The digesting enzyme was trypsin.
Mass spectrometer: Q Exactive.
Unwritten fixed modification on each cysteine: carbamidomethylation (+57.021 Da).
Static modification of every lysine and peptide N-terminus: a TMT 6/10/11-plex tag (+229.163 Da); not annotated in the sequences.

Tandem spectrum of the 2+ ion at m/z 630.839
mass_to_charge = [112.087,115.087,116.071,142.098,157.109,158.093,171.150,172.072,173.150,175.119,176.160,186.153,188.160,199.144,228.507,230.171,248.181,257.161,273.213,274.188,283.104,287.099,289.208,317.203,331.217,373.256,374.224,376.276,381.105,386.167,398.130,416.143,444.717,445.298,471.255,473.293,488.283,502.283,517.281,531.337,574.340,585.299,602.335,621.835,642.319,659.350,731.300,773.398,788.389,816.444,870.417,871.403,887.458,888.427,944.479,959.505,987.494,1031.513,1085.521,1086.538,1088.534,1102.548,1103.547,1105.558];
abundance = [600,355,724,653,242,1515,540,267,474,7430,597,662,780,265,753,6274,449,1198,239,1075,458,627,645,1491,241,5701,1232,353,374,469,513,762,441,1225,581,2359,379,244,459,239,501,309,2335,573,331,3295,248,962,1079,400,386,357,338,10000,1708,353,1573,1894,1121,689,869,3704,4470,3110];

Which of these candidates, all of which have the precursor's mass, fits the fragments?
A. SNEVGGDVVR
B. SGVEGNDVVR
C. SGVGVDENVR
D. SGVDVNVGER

The answer is B. Totals of matched b and y ions: 11 for A, 15 for B, 10 for C and 7 for D.

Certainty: 99%
Fragment annotation:
- 112.09: imm(R-NH3)
- 157.11: y1-H2O
- 158.09: y1-NH3
- 171.15: internal-VV-CO
- 172.07: internal-GN
- 175.12: y1
- 199.14: internal-VV
- 230.17: intact tag
- 257.16: y2-NH3
- 274.19: y2
- 287.10: internal-GND
- 289.21: a1
- 317.20: b1
- 373.26: y3
- 374.22: b2
- 386.17: internal-GNDV
- 416.14: internal-EGND
- 445.30: a3
- 471.26: y4-NH3
- 473.29: b3
- 488.28: y4
- 574.34: a4
- 585.30: y5-NH3
- 602.34: b4
- 621.84: precursor-H2O++
- 642.32: y6-NH3
- 659.35: b5
- 773.40: b6
- 788.39: y7
- 870.42: b7-H2O
- 871.40: b7-NH3
- 887.46: y8
- 888.43: b7
- 944.48: y9
- 959.51: a8
- 987.49: b8